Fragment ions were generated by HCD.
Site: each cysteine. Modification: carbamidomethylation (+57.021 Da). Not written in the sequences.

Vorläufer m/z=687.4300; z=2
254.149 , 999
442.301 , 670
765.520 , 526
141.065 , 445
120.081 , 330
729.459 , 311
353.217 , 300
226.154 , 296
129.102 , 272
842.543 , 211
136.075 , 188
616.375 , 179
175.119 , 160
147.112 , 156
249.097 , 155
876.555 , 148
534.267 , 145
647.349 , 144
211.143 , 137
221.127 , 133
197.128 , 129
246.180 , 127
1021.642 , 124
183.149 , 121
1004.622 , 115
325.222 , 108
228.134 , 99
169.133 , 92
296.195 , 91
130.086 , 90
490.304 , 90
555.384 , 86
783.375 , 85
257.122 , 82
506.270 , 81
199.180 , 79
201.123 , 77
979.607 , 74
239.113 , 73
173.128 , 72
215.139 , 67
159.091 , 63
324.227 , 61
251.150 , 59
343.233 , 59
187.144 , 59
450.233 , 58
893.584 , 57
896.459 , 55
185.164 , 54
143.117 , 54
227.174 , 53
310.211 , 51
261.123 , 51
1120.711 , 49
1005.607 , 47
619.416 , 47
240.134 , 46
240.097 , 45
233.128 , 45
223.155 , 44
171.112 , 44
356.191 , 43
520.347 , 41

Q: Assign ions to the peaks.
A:
- y1-H2O, 129.10
- y1-NH3, 130.09
- b1, 141.07
- y1, 147.11
- int PV-CO, 169.13
- int PI-CO, 183.15
- int PV, 197.13
- int IL-CO, 199.18
- int PI, 211.14
- a2, 226.15
- int IL, 227.17
- int VQ, 228.13
- y2, 246.18
- b2, 254.15
- int QQ, 257.12
- int PVV, 296.20
- int LPV, 310.21
- int PIL, 324.23
- a3, 325.22
- b3, 353.22
- int VQQ, 356.19
- y4, 442.30
- int PILPV, 520.35
- y5, 555.38
- int PILPVV, 619.42
- y7, 765.52
- y8-NH3, 876.56
- y8, 893.58
- y9, 1021.64
- y10, 1120.71

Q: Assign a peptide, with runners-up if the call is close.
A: (+43.01)-PLVQQPILPVVK
Confidence: very strong

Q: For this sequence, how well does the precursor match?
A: Calc. m/z 687.4294, error +0.9 ppm.

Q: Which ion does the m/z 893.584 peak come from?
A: The ion at m/z 893.584 is y8, corresponding to the last 8 residues (QPILPVVK), charge 1+.

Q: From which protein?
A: RNA-binding protein 26 (RBM26, Q5T8P6), residues 622 to 633.

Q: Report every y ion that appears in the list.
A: y1, y2, y4, y5, y7, y8, y9 and y10.